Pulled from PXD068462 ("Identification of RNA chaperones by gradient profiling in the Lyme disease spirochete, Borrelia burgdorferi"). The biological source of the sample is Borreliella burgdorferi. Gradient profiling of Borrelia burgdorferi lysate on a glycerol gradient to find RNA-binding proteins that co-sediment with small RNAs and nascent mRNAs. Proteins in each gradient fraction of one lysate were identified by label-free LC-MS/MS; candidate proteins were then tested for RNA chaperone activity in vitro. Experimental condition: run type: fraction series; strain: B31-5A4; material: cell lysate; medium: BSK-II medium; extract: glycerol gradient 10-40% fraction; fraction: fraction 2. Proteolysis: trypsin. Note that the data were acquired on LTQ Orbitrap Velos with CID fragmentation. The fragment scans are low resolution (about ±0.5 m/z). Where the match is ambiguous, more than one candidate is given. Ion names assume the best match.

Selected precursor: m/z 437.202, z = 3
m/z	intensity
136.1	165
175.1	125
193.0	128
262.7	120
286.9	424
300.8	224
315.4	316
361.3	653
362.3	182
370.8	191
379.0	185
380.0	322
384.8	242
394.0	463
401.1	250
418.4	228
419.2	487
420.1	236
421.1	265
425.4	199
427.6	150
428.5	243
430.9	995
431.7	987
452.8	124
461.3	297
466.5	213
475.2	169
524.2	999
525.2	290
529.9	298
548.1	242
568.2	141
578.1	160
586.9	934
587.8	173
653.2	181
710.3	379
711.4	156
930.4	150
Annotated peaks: y1 +R at 175.1, y3 +GE at 361.3, y4 +Y at 524.2, y5 +E at 653.2, y6 +G at 710.3, y8 +GY at 930.4, y9++ +K at 529.9, y10++ +N at 586.9, b3 +HNK at 380.0, b5++ +GY at 300.8, b7++ +GE at 394.0, b8++ +Y at 475.2, b10++ +GE at 568.2, b4-H2O at 419.2, b7-H2O++ at 384.8, y4++ or b7+++ at 262.7, Imm-Y at 136.1, y3 iso1 at 362.3, y4 iso1 at 525.2, y6 iso1 at 711.4
Possible identities:
#1 HNKGYGEYGER (99%)
PTMs: none
Matched intensity: 53%
Bonds covered: 8 of 10
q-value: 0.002
Source protein: Transcriptional/translational repressor BpuR (bpuR, O51076)
Observed mass: 1308.584 Da
Order not fixed by the main ion series: G4-Y5, G9-E10